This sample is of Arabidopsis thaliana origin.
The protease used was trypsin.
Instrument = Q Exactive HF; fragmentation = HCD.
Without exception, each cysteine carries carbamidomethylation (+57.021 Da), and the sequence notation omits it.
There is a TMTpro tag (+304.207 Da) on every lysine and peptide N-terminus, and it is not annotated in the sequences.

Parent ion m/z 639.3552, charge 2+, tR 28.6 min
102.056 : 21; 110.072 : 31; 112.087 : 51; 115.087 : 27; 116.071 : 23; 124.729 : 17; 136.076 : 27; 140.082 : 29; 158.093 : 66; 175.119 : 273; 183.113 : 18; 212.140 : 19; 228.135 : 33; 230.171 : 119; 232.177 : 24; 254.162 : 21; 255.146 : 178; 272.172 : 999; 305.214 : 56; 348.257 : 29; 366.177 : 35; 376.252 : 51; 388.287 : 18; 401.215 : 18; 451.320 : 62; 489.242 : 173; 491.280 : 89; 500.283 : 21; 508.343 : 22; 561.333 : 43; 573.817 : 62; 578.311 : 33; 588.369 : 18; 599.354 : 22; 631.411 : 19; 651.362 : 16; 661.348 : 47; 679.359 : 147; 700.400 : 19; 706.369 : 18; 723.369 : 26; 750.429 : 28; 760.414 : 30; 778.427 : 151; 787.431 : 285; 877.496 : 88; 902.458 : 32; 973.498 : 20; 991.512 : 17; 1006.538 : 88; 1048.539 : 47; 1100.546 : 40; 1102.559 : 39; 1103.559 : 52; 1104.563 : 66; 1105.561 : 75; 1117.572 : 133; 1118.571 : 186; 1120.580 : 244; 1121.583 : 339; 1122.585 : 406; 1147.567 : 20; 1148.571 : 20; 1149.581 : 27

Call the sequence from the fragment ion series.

The precursor sits at m/z 639.3552 with charge 2+, so the neutral mass is 1276.696 Da.

y ladder as read from the C-terminus, with water plus a proton (19.018) as the base:
y1 175.119: +156.101 = R
y2 272.172: +97.053 = P
y3 401.215: +129.043 = E
y4 500.283: +99.068 = V
y5 599.354: +99.071 = V
y6 700.400: +101.046 = T
y7 787.431: +87.031 = S
y8 902.458: +115.027 = D
Difference between MH+ and the last y ion: 375.25 = A with the terminal +304.21

The b series is read from the N-terminus and starts from a proton (1.007):
b1 376.252: +375.245 = A with the terminal +304.21
b2 491.280: +115.028 = D
b3 578.311: +87.031 = S
b4 679.359: +101.048 = T
b5 778.427: +99.068 = V
b6 877.496: +99.069 = V
b7 1006.538: +129.042 = E
MH+ minus water minus the last b ion: 253.15 = a gap that could be P + R

With a calculated mass of 1276.695 Da, ADSTVVEPR is the matched peptide.

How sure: firm
Identified fragments:
ion	m/z
y(2)	272.172
y(7)	787.431
y(1)	175.119
y(2)-NH3	255.146
b(5)	778.427
b(4)	679.359
b(2)	491.280
b(6)	877.496
b(7)	1006.538
y(1)-NH3	158.093
intact tag	305.214
imm. R-NH3	112.087
b(1)	376.252
b(4)-H2O	661.348
b(3)	578.311
y(8)	902.458
b(5)-H2O	760.414
a(1)	348.257
a(5)	750.429
y(5)	599.354
y(2)-H2O	254.162
y(4)	500.283
imm. E	102.056
y(6)	700.400
y(3)	401.215
a(4)	651.362